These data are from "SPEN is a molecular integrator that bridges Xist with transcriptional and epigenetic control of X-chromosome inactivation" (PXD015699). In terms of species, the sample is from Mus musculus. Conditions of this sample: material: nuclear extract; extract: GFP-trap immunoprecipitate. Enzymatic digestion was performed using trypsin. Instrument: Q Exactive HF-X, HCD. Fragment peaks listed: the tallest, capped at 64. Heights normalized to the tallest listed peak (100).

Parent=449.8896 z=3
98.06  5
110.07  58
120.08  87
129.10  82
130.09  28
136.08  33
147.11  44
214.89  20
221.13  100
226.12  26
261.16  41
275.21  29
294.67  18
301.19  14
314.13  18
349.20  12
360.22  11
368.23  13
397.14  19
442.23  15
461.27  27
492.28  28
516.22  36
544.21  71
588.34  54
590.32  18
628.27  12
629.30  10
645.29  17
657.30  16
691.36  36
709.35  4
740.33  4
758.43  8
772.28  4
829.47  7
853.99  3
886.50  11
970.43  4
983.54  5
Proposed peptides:
#1 HSDGFLTETVNK (prob. 0.99)
Mods: none
Theoretical neutral mass: 1346.6466 Da
Mass error: +0.2 ppm
Intensity explained: 56%
Protein match: Protein TASOR (Tasor, Q69ZR9)
Position in protein: 777-788
Order not shown by the fragments: H1-G4
Ions assigned: 147.11 y(1), 261.16 y(2), 360.22 y(3), 461.27 y(4), 590.32 y(5), 691.36 y(6), 397.14 b(4), 544.21 b(5), 657.30 b(6), 129.10 y(1)-H2O, 130.09 y(1)-NH3, 740.33 b(7)-H2O, 970.43 b(9)-H2O, 516.22 a(5), 110.07 imm H, 120.08 imm F